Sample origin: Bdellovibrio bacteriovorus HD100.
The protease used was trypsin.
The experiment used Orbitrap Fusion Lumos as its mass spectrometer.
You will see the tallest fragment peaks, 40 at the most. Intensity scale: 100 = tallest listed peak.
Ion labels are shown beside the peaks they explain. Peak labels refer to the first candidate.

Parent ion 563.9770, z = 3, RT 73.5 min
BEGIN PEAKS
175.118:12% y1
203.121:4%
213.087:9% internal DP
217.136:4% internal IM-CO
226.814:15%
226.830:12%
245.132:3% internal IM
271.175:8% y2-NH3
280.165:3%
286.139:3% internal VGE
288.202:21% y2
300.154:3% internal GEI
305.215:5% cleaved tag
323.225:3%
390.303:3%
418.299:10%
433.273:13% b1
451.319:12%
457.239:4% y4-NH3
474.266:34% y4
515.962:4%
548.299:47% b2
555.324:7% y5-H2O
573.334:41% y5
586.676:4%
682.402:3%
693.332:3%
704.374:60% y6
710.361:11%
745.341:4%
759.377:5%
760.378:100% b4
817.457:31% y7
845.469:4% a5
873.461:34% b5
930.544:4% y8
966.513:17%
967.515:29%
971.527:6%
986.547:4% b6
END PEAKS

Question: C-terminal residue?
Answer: R = arginine.

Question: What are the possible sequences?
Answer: [TMTpro]-QDPDIIMVGEIR (99%)